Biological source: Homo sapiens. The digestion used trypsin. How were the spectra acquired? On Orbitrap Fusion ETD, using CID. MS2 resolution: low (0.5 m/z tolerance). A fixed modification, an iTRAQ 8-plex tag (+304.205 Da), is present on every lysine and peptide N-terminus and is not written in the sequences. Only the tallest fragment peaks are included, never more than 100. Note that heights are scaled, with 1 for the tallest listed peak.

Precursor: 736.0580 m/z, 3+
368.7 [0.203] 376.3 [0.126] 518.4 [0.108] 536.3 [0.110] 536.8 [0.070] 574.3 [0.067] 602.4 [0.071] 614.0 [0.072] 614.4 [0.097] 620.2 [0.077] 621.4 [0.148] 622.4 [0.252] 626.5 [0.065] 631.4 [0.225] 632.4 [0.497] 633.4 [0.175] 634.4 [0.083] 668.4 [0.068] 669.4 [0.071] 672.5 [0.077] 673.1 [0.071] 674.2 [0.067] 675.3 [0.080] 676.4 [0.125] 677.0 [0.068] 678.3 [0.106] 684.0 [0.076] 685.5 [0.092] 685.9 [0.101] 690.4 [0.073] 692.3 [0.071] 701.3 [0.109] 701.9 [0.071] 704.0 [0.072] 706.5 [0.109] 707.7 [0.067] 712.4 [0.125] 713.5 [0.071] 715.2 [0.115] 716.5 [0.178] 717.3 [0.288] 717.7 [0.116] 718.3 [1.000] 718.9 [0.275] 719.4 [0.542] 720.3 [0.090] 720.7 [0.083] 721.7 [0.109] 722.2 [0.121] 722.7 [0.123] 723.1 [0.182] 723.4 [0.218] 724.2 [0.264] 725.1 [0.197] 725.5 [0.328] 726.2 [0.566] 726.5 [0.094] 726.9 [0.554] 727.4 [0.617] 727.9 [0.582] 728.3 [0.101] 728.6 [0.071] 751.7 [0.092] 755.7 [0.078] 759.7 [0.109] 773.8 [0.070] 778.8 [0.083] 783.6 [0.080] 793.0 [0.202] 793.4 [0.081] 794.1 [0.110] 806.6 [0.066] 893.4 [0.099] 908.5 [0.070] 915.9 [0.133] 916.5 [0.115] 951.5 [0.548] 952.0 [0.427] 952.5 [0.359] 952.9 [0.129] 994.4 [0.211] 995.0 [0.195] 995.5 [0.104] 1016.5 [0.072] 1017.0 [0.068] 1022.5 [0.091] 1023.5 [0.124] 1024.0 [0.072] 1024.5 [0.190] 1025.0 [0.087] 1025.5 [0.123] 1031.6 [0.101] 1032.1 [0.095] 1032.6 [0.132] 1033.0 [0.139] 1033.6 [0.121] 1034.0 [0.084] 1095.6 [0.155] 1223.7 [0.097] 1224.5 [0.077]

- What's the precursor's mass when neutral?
  The calculation (m/z − 1.00728) × 3 returns 2205.152 Da.

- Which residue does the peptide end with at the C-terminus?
  Arginine, i.e. R.

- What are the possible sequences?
  AMDTLGIEYGDKER
P(correct): 0.98

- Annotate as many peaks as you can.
  - 726.9: b(11)-H2O++
- 952.0: b(12)++
- 622.4: b(3)
- 723.4: b(4)
- 793.0: y(11)++
- 915.9: y(13)++
- 376.3: b(1)
- 678.3: b(10)++
- 685.9: y(9)++
- 893.4: b(6)
- 1016.5: b(13)++
- 669.4: b(10)-H2O++
- 908.5: y(5)